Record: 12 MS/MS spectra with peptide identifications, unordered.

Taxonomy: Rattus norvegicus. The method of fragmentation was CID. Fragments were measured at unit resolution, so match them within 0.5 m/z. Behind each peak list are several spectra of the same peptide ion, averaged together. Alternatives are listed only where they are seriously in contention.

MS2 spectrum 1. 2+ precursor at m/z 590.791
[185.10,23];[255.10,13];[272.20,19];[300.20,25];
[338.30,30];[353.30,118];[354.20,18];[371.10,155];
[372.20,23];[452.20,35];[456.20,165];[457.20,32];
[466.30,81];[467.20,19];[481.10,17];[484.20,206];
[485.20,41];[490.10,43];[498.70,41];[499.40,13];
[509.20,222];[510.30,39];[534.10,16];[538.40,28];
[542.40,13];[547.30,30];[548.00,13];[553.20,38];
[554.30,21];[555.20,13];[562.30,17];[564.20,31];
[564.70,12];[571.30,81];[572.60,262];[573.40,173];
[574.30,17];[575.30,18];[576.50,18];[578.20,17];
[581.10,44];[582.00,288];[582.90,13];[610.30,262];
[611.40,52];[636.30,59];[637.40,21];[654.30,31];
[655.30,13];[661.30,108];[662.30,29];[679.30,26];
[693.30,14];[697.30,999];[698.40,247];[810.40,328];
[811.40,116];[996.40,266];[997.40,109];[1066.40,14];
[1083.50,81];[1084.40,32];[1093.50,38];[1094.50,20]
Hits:
* PSWLSTGNYR (very strong)
Bonds covered: 8 of 9
Peaks accounted for: y2 +YR (338.30); y3 +N (452.20); y4 +G (509.20); y5 +T (610.30); y6 +S (697.30); y7 +L (810.40); y8 +W (996.40); y8^2 (498.70); y9 +S (1083.50); b2 +PS (185.10); b3 +W (371.10); b4 +L (484.20); b5 +S (571.30); y6-H2O (679.30); b4-H2O (466.30); b5-H2O (553.20); b6-H2O (654.30); a4 (456.20); parent-H2O^2 (582.00); b3 iso1 (372.20); b4-H2O iso1 (467.20); b4 iso1 (485.20); y4 iso1 (510.30); y5 iso1 (611.40); b6-H2O iso1 (655.30); y6 iso1 (698.40); y7 iso1 (811.40); y8 iso1 (997.40); y9 iso1 (1084.40)

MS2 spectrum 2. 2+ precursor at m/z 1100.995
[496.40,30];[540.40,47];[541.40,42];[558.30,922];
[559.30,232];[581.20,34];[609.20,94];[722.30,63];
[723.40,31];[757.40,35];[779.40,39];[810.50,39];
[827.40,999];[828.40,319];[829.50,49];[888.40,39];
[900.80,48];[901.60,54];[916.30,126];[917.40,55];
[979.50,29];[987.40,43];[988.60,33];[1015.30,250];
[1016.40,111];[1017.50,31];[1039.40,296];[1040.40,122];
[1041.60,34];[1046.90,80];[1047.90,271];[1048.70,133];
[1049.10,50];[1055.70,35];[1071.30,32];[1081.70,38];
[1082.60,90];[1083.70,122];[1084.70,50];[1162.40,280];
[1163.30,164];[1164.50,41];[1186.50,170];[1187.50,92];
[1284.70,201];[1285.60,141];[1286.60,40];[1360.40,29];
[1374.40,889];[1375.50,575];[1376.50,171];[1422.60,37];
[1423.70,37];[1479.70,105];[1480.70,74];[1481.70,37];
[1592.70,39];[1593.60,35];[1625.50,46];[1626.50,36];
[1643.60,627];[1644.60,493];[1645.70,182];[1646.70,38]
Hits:
* Q[-17.0265]C[+57.0215]EAHLGHVFPDGPDPTGQR (strong)
Bonds covered: 9 of 19
Source protein: Methionine-R-sulfoxide reductase B2, mitochondrial (Msrb2, Q4FZX5)
Organism: Rattus norvegicus
Peaks accounted for: y5 (558.30); y8 +GPD (827.40); y10 +PD (1039.40); y11 +F (1186.50); y13 +HV (1422.60); y14 +G (1479.70); y15 +L (1592.70); y17^2 +AH (900.80); b5 (609.20); b6 +L (722.30); b7 +G (779.40); b8 +H (916.30); b9 +V (1015.30); b10 +F (1162.40); b12 +PD (1374.40); b15 +GPD (1643.60); b15-H2O (1625.50); a5 (581.20); a8 (888.40); a9 (987.40); y5 iso1 (559.30); b6 iso1 (723.40); y8 iso1 (828.40); b8 iso1 (917.40); b9 iso1 (1016.40); y10 iso1 (1040.40); b10 iso1 (1163.30); y11 iso1 (1187.50); b12 iso1 (1375.50); y13 iso1 (1423.70); y14 iso1 (1480.70); y15 iso1 (1593.60); b15 iso1 (1644.60)

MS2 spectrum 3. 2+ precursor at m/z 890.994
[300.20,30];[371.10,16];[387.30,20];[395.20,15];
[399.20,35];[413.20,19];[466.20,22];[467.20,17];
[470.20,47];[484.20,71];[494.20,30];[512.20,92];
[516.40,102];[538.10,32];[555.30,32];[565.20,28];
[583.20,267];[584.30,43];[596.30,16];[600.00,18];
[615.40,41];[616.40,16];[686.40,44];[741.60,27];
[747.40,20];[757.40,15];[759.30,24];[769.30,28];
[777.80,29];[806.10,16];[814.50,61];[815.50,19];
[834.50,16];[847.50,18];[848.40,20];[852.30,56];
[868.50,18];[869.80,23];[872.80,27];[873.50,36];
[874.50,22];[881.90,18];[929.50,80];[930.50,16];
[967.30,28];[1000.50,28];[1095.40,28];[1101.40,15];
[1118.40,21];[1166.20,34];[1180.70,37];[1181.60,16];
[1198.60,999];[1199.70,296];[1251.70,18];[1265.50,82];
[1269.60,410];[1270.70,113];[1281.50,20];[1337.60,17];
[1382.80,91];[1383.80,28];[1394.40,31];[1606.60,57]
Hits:
* VAEVIAPTADGAAVELVR (very strong)
Bonds covered: 12 of 17
Peaks accounted for: y3 +LVR (387.30); y4 +E (516.40); y5 +V (615.40); y6 +A (686.40); y7 +A (757.40); y8 +G (814.50); y9 +D (929.50); y10 +A (1000.50); y12 +PT (1198.60); y13 +A (1269.60); y14 +I (1382.80); y15^2 +V (741.60); b3 +VAE (300.20); b4 +V (399.20); b5 +I (512.20); b6 +A (583.20); b9 +PTA (852.30); b10 +D (967.30); b12 +GA (1095.40); b14 +AV (1265.50); y12-H2O (1180.70); b5-H2O (494.20); b6-H2O (565.20); a5 (484.20); a6 (555.30); b6 iso1 (584.30); y5 iso1 (616.40); y8 iso1 (815.50); y9 iso1 (930.50); y12 iso1 (1199.70); y13 iso1 (1270.70); y14 iso1 (1383.80)

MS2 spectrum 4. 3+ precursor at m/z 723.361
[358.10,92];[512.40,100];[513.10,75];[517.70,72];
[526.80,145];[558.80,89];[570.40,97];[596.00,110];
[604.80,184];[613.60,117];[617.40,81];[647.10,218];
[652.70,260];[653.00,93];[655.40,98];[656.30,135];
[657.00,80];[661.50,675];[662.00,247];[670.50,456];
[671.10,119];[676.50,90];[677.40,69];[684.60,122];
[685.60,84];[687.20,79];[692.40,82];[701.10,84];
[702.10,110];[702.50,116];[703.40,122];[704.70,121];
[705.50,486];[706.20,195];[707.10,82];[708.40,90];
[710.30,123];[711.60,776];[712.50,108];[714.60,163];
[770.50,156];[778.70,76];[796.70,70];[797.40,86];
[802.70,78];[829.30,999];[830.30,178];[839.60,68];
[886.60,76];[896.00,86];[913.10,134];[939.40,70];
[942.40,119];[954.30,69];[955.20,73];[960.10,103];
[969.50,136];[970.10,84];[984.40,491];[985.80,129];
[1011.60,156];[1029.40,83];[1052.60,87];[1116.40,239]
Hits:
* VIHLQFNSISSITDDTFCK (very strong)
Bonds covered: 9 of 18
Peaks accounted for: y7 (829.30); y8 +I (942.40); y9 +S (1029.40); y10 +S (1116.40); y10^2 (558.80); b8 (939.40); b9 +I (1052.60); b9^2 (526.80); b10^2 +S (570.40); b12^2 +SI (670.50); b14^2 +TD (778.70); b16^2 +DT (886.60); b17^2 +F (960.10); b18^2 +C (1011.60); b9-H2O^2 (517.70); b12-H2O^2 (661.50); y7 iso1 (830.30)

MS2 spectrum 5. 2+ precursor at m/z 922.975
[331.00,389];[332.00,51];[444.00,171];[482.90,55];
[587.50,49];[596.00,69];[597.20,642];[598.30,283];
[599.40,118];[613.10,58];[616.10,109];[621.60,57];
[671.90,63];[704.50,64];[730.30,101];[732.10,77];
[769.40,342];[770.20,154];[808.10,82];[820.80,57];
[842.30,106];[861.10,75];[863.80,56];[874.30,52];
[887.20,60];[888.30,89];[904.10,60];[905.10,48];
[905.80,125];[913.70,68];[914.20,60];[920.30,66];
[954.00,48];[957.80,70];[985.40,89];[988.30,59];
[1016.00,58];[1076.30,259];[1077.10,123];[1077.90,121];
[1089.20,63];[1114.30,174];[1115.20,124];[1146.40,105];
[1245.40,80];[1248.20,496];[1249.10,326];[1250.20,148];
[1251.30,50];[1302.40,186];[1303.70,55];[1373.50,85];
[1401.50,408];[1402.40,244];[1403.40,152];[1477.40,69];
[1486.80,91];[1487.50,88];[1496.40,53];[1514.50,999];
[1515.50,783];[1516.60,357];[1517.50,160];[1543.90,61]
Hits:
* RVILDGDSEEMGVIPSK (very strong)
Bonds covered: 9 of 16
Source protein: Disks large homolog 2 (Dlg2, Q63622)
Organism: Rattus norvegicus
Peaks accounted for: y3 +PSK (331.00); y4 +I (444.00); y10 (1076.30); y11^2 +D (596.00); y12 +G (1248.20); b5 (597.20); b7 +GD (769.40); b9 +SE (985.40); b10 +E (1114.30); b11 +M (1245.40); b12 +G (1302.40); b13 +V (1401.50); b14 +I (1514.50); y8-H2O (842.30); b14-H2O (1496.40); a13 (1373.50); parent-H2O^2 (913.70); b5 iso1 (598.30); b10 iso1 (1115.20); y12 iso1 (1249.10); b13 iso1 (1402.40); b14 iso1 (1515.50)

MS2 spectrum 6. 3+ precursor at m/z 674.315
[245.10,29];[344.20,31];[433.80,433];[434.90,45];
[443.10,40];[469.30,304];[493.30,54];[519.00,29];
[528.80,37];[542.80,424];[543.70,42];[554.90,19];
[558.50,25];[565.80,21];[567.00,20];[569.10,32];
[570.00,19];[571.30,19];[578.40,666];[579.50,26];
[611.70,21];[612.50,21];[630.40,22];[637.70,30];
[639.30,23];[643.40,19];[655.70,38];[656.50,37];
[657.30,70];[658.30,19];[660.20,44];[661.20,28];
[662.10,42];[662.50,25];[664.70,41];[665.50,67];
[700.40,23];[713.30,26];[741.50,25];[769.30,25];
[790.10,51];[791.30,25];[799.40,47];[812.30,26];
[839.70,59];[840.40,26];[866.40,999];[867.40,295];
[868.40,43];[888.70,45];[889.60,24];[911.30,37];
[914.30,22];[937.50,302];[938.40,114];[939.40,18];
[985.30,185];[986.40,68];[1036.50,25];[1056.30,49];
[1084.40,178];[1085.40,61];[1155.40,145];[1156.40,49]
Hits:
* QEKDELEIVAMDAENMR (strong)
Bonds covered: 3 of 16
Peaks accounted for: y7 (866.40); y7^2 (433.80); y8 +A (937.50); y8^2 (469.30); y9 +V (1036.50); b8 (985.30); b8^2 (493.30); b9 +V (1084.40); b9^2 (542.80); b10 +A (1155.40); b10^2 (578.40); y7 iso1 (867.40); y8 iso1 (938.40); b8 iso1 (986.40); b9 iso1 (1085.40); b10 iso1 (1156.40)

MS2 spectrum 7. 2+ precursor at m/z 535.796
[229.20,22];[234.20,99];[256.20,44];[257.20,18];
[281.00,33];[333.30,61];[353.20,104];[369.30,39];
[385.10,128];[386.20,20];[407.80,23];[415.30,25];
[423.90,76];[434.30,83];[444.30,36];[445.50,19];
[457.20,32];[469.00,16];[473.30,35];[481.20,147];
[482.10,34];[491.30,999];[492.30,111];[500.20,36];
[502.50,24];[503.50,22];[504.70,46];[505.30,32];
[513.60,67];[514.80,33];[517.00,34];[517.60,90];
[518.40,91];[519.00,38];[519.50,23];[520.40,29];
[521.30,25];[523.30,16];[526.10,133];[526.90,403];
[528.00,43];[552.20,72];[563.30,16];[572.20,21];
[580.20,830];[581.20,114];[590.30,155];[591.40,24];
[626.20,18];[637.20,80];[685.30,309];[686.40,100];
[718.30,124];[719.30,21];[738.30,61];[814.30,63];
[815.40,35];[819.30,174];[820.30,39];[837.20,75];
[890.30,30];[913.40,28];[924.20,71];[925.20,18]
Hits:
* Q[-17.0265]LQQVGTVSK (very strong)
Bonds covered: 6 of 9
Source protein: Mitochondrial amidoxime reducing component 2 (Mtarc2, O88994)
Organism: Rattus norvegicus
Peaks accounted for: y2 +SK (234.20); y3 +V (333.30); y4 +T (434.30); y5 +G (491.30); y6 +V (590.30); y7 +Q (718.30); b3 +Q[-17.0265]LQ (353.20); b4 +Q (481.20); b5 +V (580.20); b6 +G (637.20); b7 +T (738.30); y5-H2O (473.30); y6-H2O (572.20); b8-H2O (819.30); parent-H2O^2 (526.90); b4 iso1 (482.10); y5 iso1 (492.30); b5 iso1 (581.20); y6 iso1 (591.40); y7 iso1 (719.30)

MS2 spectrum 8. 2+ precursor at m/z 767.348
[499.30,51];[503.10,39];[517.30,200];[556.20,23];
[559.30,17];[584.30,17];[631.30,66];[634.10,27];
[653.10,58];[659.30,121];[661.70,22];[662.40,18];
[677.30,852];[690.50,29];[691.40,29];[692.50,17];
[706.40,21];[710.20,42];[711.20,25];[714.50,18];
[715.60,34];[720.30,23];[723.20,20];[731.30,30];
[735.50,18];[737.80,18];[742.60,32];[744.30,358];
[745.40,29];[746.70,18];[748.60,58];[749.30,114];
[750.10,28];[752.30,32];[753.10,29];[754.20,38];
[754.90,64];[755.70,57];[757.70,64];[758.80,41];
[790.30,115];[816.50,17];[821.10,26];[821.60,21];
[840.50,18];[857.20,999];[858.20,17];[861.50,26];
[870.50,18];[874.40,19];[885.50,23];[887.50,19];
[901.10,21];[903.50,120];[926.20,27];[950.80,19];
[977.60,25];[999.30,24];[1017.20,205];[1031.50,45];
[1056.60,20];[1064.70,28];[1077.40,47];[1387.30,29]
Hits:
* Q[-17.0265]EDFQLLC[+57.0215]PDGTK (very strong)
Bonds covered: 5 of 12
Source protein: Serotransferrin (Tf, P12346)
Organism: Rattus norvegicus
Peaks accounted for: y5 (517.30); y6 +C[+57.0215] (677.30); y7 +L (790.30); y8 +L (903.50); y9 +Q (1031.50); b4 (503.10); b5 +Q (631.30); b6 +L (744.30); b7 +L (857.20); b8 +C[+57.0215] (1017.20); y5-H2O (499.30); y6-H2O (659.30); y8-H2O (885.50); b8-H2O (999.30); b6 iso1 (745.40); b7 iso1 (858.20)

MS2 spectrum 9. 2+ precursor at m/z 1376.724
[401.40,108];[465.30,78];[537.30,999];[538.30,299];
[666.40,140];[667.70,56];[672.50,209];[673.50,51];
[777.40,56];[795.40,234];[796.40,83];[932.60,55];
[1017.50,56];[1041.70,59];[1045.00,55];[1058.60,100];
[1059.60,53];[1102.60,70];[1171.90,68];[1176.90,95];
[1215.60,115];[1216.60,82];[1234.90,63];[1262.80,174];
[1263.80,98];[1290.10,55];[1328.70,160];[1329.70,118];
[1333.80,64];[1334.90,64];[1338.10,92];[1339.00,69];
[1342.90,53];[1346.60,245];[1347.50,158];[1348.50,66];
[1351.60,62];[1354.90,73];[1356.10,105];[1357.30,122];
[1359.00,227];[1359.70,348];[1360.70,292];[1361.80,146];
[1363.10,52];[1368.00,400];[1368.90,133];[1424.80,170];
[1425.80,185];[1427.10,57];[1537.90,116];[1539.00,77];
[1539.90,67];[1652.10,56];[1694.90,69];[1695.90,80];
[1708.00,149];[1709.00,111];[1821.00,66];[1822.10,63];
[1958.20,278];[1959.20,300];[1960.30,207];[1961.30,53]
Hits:
* Q[-17.0265]RGPDEEHLGILGPVIWAEVGDIIR (very strong)
Bonds covered: 12 of 24
Peaks accounted for: y3 +IIR (401.40); y6 +VGD (672.50); y9 +WAE (1058.60); y10 +I (1171.90); y13 +GPV (1424.80); y14 +L (1537.90); y16 +GI (1708.00); y17 +L (1821.00); y18 +H (1958.20); b5 (537.30); b6 +E (666.40); b7 +E (795.40); b10 +HLG (1102.60); b11 +I (1215.60); b12 +L (1328.70); b16 (1694.90); b22^2 (1176.90); b7-H2O (777.40); a9 (1017.50); parent-H2O^2 (1368.00); b5 iso1 (538.30); y6 iso1 (673.50); b7 iso1 (796.40); y9 iso1 (1059.60); b11 iso1 (1216.60); b12 iso1 (1329.70); y13 iso1 (1425.80); y14 iso1 (1539.00); b16 iso1 (1695.90); y16 iso1 (1709.00); y17 iso1 (1822.10); y18 iso1 (1959.20)

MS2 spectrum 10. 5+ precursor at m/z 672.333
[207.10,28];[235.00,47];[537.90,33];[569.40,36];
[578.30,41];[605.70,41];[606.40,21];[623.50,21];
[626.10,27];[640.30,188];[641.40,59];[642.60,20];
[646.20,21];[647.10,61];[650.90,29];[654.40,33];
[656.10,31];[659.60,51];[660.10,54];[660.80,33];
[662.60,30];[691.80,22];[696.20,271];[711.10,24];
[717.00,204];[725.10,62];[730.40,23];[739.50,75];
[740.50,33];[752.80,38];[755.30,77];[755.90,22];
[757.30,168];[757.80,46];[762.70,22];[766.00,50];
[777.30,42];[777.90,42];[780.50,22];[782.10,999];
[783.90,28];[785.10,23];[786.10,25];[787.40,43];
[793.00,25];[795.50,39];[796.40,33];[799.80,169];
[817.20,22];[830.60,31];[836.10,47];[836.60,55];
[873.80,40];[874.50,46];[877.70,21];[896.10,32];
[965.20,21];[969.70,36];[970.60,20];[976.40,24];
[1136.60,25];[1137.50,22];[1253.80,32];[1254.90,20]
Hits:
* YAVEDFKEIDPIFGTM[+15.9949]KDFENLVAAVHDK (very strong)
Bonds covered: 7 of 28
Source protein: Amino acid transporter heavy chain SLC3A1 (Slc3a1, Q64319)
Organism: Rattus norvegicus
Peaks accounted for: y5 (569.40); y6 +A (640.30); y7 +V (739.50); y16^2 (896.10); y19^3 +PIF (717.00); b2 +YA (235.00); b5 +VED (578.30); a2 (207.10); y6 iso1 (641.40); y7 iso1 (740.50)

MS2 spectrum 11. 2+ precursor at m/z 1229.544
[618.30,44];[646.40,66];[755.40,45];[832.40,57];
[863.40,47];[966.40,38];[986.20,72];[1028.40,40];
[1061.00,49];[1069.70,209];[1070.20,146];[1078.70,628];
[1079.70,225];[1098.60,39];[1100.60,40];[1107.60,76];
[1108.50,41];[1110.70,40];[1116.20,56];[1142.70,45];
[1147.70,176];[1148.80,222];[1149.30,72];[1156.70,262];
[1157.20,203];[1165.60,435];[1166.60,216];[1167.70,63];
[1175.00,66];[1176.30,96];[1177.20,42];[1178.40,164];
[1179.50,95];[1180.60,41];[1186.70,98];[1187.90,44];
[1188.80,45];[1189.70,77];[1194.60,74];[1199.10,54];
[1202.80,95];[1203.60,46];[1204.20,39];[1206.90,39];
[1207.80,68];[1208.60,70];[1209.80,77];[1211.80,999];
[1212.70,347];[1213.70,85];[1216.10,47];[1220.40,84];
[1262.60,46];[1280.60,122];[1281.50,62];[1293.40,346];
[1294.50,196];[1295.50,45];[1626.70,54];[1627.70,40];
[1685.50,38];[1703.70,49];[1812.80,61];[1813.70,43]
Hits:
* Q[-17.0265]FHLHWGSSDDHGSEHTVDGVK (strong)
Bonds covered: 9 of 21
Source protein: Carbonic anhydrase 3 (Ca3, P14141)
Organism: Rattus norvegicus
Peaks accounted for: y7 (755.40); y10 +GSE (1028.40); y11 +H (1165.60); y12 +D (1280.60); y16 (1626.70); y20^2 (1100.60); b5 (646.40); b6 +W (832.40); b10 (1178.40); b11 +D (1293.40); b15 (1703.70); b19^2 (1078.70); b21^2 +GV (1156.70); y12-H2O (1262.60); b15-H2O (1685.50); b21-H2O^2 or y11-H2O (1147.70); parent-H2O^2 (1220.40); y11 iso1 (1166.60); b10 iso1 (1179.50); y12 iso1 (1281.50); b11 iso1 (1294.50); y16 iso1 (1627.70)

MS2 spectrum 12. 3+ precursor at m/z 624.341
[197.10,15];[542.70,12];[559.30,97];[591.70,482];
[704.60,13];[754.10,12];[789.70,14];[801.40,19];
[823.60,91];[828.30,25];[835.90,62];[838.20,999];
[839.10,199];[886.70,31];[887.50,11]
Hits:
* VPPAVMAAVDQALKEFGK (strong)
Bonds covered: 2 of 17
Source protein: Peroxisomal 2,4-dienoyl-CoA reductase [(3E)-enoyl-CoA-producing] (Decr2, Q9Z2M4)
Organism: Rattus norvegicus
Peaks accounted for: y16^2 (838.20); y17^2 +P (886.70); y17^3 (591.70); b2 +VP (197.10)